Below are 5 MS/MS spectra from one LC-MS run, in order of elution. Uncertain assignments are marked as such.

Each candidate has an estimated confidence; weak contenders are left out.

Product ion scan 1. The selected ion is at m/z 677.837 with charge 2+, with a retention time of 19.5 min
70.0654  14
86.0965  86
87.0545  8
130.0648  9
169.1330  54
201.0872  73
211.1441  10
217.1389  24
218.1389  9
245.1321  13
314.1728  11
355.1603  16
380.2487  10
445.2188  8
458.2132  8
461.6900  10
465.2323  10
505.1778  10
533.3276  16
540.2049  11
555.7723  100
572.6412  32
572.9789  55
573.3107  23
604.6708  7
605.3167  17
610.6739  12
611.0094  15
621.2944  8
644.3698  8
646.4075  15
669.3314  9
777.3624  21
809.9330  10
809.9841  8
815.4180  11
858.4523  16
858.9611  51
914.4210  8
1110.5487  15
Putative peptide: LMPVHTDADIDK
Confidence in the match: 0.55
Peak annotations:
* 70.07 = imm(P)
* 86.10 = imm(L/I)
* 217.14 = a2
* 245.13 = b2
* 555.77 = y10^2+
* 621.29 = y11^2+
* 777.36 = y7
* 914.42 = y8
* 1110.55 = y10

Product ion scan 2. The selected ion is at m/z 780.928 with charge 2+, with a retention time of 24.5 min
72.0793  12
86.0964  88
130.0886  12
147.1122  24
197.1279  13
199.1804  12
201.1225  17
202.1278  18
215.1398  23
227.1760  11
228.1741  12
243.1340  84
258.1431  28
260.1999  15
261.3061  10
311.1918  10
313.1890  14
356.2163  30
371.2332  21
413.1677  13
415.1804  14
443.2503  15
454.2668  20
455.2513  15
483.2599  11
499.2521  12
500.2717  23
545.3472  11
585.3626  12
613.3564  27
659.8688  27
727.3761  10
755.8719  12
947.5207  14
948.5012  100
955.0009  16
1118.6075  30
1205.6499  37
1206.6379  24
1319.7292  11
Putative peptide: LEISGLPEN(deam)AYLLK
Confidence in the match: 0.90
Peak annotations:
* 86.10 = imm(L/I)
* 130.09 = y1-NH3
* 147.11 = y1
* 199.18 = internal LL-CO
* 201.12 = internal IS
* 215.14 = a2
* 227.18 = internal LL
* 243.13 = b2
* 258.14 = internal ISG
* 260.20 = y2
* 356.22 = b3
* 413.17 = internal PEN(deam)A
* 443.25 = b4
* 500.27 = b5
* 585.36 = a6
* 613.36 = b6
* 659.87 = y12^2+
* 948.50 = y8
* 1118.61 = y10
* 1205.65 = y11

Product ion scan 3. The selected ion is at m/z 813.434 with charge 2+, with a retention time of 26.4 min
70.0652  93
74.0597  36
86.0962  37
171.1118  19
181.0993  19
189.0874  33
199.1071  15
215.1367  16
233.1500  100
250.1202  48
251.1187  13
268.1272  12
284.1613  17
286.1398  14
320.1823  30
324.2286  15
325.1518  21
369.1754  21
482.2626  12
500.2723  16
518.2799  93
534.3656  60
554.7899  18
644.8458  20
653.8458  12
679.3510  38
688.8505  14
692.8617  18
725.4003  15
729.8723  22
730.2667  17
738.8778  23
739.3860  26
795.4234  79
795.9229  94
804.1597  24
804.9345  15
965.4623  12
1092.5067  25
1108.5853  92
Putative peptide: LPLPLPSSSDTPTSTL
Confidence in the match: 0.90
Peak annotations:
* 70.07 = imm(P)
* 74.06 = imm(T)
* 86.10 = imm(L/I)
* 171.11 = internal TP-CO
* 181.10 = internal TP-H2O
* 189.09 = internal TS
* 199.11 = internal TP
* 215.14 = y2-H2O
* 233.15 = y2
* 268.13 = internal PTS-H2O
* 286.14 = internal PTS
* 320.18 = y3
* 324.23 = b3
* 482.26 = internal PLPSS
* 500.27 = y5-H2O
* 518.28 = y5
* 534.37 = b5
* 1092.51 = y11
* 1108.59 = b11

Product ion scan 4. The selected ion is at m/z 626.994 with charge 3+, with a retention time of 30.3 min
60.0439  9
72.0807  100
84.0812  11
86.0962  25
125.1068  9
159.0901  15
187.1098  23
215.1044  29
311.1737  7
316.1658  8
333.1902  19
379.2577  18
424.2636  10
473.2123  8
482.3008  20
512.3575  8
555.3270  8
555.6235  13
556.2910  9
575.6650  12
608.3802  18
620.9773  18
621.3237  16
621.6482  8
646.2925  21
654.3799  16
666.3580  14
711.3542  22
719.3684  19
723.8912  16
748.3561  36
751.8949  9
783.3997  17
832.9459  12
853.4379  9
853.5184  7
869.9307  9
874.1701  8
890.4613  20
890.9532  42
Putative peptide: unidentified

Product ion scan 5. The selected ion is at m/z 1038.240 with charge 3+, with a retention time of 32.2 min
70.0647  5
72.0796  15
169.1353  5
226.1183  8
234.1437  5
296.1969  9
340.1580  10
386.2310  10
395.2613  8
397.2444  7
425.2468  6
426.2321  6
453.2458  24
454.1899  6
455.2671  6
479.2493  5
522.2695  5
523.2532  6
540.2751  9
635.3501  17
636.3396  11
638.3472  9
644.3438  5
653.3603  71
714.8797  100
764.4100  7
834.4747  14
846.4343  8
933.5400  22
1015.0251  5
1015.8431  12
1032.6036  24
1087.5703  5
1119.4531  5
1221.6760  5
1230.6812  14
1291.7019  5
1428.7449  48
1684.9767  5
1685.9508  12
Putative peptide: ELIQTSALNFLTPLRNFIEGDYKTISK via the M+1 peak
Confidence in the match: 0.30
Other possibilities: NIRPAGPGDLGGLKPYDRLLQVNHVRTR, probability 0.10
Peak annotations for the first candidate:
* 70.06 = imm(P)
* 234.14 = y2
* 1230.68 = b11
* 1428.74 = b13

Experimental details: The peptides come from proteins digested with trypsin. The method of fragmentation was CID.